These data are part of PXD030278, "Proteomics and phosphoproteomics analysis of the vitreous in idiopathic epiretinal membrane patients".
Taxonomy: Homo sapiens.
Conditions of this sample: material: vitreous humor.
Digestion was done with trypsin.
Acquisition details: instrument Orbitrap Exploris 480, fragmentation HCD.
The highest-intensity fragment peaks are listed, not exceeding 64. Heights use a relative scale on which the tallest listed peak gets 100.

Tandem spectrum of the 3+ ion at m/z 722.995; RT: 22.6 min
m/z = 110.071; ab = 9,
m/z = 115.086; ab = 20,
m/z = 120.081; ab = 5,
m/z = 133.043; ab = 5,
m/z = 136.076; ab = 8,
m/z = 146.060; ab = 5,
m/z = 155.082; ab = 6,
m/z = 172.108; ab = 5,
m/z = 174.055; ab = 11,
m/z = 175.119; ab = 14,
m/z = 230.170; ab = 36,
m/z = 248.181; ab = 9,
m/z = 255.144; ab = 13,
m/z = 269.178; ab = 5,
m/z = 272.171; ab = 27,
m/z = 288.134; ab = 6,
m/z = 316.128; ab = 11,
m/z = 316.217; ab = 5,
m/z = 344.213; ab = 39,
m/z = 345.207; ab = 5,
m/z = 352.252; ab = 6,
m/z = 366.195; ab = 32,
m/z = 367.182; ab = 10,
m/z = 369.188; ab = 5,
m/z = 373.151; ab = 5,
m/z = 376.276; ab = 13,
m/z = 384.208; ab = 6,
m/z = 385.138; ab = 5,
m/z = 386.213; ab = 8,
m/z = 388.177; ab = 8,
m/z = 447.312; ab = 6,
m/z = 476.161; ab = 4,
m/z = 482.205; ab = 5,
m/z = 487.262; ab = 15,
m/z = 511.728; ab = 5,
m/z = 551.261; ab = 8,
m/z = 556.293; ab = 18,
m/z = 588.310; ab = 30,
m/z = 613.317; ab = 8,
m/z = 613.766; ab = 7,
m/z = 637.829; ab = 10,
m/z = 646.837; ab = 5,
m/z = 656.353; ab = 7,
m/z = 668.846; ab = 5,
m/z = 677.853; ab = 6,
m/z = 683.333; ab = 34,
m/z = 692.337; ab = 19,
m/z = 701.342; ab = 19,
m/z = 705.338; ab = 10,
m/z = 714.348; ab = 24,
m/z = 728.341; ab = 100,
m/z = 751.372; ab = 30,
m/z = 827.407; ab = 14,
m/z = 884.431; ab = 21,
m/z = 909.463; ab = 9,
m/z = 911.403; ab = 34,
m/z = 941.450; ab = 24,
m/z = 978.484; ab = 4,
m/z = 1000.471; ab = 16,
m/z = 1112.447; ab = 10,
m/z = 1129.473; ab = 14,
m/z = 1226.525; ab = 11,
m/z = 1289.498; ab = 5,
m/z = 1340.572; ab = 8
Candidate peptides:
1. [TMT6plex]-NPDGDVGGPW[Dioxidation]C[Carbamidomethyl]YTTNPR - 90%
Calculated mass: 2165.9639 Da
Explained intensity: 62%
Source protein: Plasminogen (PLG, P00747)
Protein positions: 533-549
Precursor neutral mass: 2165.963 Da
Order not fixed by the main ion series: P2-D3
Identified fragments: 133.04 immonium C(cam); 136.08 immonium Y; 155.08 int. GP; 175.12 y1; 230.17 cleaved tag; 255.14 y2-NH3; 272.17 y2; 288.13 int. PW[Dioxidation]-CO; 316.13 int. PW[Dioxidation]; 316.22 a1; 344.21 b1; 367.18 y6-H2O^2; 369.19 y3-NH3; 373.15 int. GPW[Dioxidation]; 385.14 int. PDGD; 386.21 y3; 476.16 int. PW[Dioxidation]C[Carbamidomethyl]; 487.26 y4; 556.29 b3; 588.31 y5; 613.32 b4; 613.77 y9^2; 728.34 b5; 751.37 y6; 827.41 b6; 884.43 b7; 911.40 y7; 941.45 b8; 1112.45 y8-NH3; 1129.47 y8; 1226.53 y9; 1340.57 y11